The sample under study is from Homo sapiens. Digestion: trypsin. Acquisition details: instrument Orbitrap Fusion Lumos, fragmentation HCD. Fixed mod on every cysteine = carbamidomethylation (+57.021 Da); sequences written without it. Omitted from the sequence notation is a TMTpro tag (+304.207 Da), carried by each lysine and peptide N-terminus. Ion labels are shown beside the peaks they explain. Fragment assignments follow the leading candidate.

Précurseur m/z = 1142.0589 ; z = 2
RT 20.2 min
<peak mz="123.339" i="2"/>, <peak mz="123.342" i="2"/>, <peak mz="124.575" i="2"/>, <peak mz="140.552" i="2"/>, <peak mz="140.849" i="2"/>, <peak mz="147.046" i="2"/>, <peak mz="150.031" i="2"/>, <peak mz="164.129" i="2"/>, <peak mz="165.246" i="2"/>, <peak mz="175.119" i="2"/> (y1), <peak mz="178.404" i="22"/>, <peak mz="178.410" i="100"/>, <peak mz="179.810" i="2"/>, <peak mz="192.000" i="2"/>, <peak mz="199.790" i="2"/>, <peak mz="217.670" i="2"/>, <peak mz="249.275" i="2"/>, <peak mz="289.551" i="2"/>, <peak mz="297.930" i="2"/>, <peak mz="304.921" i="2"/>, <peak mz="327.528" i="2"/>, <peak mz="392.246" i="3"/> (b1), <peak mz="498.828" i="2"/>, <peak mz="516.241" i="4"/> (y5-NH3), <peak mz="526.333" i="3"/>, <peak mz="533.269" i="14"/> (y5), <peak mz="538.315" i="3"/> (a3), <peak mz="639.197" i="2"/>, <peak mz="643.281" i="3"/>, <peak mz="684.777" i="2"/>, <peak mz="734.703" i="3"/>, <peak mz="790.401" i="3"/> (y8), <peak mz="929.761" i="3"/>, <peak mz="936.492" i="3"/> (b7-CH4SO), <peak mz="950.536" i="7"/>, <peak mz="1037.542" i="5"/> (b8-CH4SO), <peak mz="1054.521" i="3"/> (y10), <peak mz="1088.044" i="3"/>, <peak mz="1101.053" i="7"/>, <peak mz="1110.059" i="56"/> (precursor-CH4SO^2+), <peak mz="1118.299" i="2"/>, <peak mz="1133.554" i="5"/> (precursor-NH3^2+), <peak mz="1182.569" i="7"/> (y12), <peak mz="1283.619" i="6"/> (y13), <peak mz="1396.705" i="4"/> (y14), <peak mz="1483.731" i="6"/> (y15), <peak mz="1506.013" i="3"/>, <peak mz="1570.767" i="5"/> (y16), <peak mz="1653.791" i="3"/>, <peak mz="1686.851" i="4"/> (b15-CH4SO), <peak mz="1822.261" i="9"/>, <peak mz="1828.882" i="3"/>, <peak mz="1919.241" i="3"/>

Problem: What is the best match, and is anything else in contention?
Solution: SSSM(+15.99)SSLTGAYTSGIPSSSR (confident)

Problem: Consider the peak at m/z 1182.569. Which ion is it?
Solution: For m/z 1182.569, the assignment is y12: the last 12 residues (GAYTSGIPSSSR), charge 1+.

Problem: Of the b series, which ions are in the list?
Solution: b1.

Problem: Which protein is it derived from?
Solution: Nuclear envelope pore membrane protein POM 121C (POM121C, A8CG34), residues 368 to 387.